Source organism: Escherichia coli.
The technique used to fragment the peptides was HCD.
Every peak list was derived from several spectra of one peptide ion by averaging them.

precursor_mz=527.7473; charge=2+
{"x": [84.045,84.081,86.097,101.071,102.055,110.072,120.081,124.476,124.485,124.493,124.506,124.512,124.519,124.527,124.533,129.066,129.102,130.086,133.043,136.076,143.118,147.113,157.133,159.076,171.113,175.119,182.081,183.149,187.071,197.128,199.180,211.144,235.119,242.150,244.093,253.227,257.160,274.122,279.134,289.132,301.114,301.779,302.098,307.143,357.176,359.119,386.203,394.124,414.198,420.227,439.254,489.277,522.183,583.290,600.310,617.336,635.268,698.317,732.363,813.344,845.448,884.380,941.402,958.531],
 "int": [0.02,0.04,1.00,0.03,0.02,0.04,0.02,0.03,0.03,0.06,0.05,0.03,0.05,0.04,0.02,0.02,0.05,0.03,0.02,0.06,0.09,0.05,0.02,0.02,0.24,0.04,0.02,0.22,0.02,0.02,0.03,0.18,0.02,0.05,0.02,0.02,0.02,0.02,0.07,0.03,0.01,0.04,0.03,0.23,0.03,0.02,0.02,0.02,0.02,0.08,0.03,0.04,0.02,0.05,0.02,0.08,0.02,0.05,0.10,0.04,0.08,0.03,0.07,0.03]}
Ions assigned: {"y1 +K": 147.11, "y2 +C(cam)": 307.14, "y3 +L": 420.23, "y4 +Y": 583.29, "y5 +D": 698.32, "y6 +D": 813.34, "y7 +A": 884.38, "y8 +G": 941.40, "b2 +LG": 171.11, "b3 +A": 242.15, "b4 +D": 357.18, "b6 +DY": 635.27, "y1-H2O": 129.10, "y1-NH3": 130.09, "y2-H2O": 289.13, "a2": 143.12, "internal-GA-CO": 101.07, "internal-GA": 129.07, "internal-AD-CO": 159.08, "internal-AD": 187.07, "internal-GAD": 244.09, "internal-LC(cam)": 274.12, "internal-ADD": 302.10, "internal-GADD": 359.12, "internal-DDY": 394.12, "immonium K-NH3": 84.08, "immonium L/I": 86.10, "immonium C(cam)": 133.04, "immonium Y": 136.08}
Sequence: LGADDYLC(cam)K [0.50]; IGADDYIC(cam)K [0.50]